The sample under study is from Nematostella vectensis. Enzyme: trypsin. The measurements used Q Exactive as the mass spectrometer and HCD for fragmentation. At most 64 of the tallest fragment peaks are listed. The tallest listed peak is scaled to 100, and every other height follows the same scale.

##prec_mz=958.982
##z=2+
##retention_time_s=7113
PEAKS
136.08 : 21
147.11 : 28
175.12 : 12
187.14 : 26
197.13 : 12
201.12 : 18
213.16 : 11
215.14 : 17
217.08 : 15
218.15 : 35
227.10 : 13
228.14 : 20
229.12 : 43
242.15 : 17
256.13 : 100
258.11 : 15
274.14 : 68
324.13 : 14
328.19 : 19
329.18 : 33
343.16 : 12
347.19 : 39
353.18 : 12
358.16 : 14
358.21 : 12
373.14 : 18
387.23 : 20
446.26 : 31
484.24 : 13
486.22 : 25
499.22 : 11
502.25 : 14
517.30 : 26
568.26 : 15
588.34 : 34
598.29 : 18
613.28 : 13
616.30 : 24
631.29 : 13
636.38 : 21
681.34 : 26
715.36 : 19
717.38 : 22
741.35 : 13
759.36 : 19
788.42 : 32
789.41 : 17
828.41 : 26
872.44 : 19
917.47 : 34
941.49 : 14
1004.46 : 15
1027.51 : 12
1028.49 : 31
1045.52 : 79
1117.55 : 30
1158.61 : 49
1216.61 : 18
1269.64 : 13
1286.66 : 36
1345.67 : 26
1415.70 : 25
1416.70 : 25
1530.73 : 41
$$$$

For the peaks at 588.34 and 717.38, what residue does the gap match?
Delta = 129.04; match: glutamate (E) (residue mass 129.04).

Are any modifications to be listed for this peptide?
No, nothing to report.

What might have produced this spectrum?
SSVLDEQIQEAEAAVEAK (99%)

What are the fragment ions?
147.11 -> y1; 201.12 -> y2-NH3; 213.16 -> internal-VL; 218.15 -> y2; 229.12 -> internal-LD; 242.15 -> internal-QI; 256.13 -> b3-H2O; 258.11 -> internal-EQ; 274.14 -> b3; 328.19 -> internal-VLD; 329.18 -> y3-H2O; 343.16 -> internal-AEAA; 347.19 -> y3; 358.16 -> internal-LDE; 373.14 -> internal-DEQ; 387.23 -> b4; 446.26 -> y4; 484.24 -> b5-H2O; 486.22 -> internal-LDEQ; 502.25 -> b5; 517.30 -> y5; 588.34 -> y6; 613.28 -> b6-H2O; 631.29 -> b6; 717.38 -> y7; 741.35 -> b7-H2O; 759.36 -> b7; 788.42 -> y8; 872.44 -> b8; 917.47 -> y9; 1027.51 -> y10-H2O; 1028.49 -> y10-NH3; 1045.52 -> y10; 1158.61 -> y11; 1269.64 -> y12-NH3; 1286.66 -> y12; 1415.70 -> y13; 1416.70 -> y13 isotope; 1530.73 -> y14